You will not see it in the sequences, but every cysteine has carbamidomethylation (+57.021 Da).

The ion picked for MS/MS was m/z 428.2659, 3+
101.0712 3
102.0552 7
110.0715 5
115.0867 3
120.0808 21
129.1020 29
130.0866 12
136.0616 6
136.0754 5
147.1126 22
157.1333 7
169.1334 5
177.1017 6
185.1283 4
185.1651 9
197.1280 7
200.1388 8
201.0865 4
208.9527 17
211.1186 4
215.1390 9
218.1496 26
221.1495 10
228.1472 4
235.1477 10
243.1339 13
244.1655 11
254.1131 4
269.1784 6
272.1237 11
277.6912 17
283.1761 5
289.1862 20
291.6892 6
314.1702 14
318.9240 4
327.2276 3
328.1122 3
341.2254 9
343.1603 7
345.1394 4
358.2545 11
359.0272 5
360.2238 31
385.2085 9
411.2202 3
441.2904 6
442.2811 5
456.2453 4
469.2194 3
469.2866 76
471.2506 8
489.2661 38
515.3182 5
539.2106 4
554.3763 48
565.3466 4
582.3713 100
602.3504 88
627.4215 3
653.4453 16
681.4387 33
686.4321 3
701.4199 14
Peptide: ARLQLVLEAAAK
Chance of being right: 0.99
Molecular formula: C57H103N17O16
Calculated mass: 1281.7769 Da
Error: -0.8 ppm
Share of listed intensity explained: 78%
Bonds covered: 10 of 11
Organism: Homo sapiens
Neutral mass: 1281.776 Da
Residues the ladder does not order: A1-R2
Assigned peaks:
147.1126 → y1+
218.1496 → y2+
289.1862 → y3+
360.2238 → y4+
489.2661 → y5+
602.3504 → y6+
701.4199 → y7+
228.1472 → b2+
341.2254 → b3+
469.2866 → b4+
235.1477 → b4++
582.3713 → b5+
291.6892 → b5++
681.4387 → b6+
129.1020 → y1-H2O+
130.0866 → y1-NH3+
200.1388 → y2-H2O+
471.2506 → y5-H2O+
211.1186 → b2-NH3+
565.3466 → b5-NH3+
283.1761 → b5-NH3++
441.2904 → a4+
554.3763 → a5+
653.4453 → a6+
201.0865 → internal-EA
215.1390 → internal-LE-CO
243.1339 → internal-LE
254.1131 → internal-EAA-H2O
272.1237 → internal-EAA
314.1702 → internal-LEA
343.1603 → internal-EAAA
385.2085 → internal-LEAA
101.0712 → imm(Q)
102.0552 → imm(E)

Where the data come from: The sample was prepared from Homo sapiens. Conditions of this sample: material: brain; extract: sarkosyl-insoluble fraction; clinical group: Parkinson's disease; method: label-free LC-MS/MS, Q Exactive Plus. The digest was prepared with trypsin. Fragmentation mode: HCD.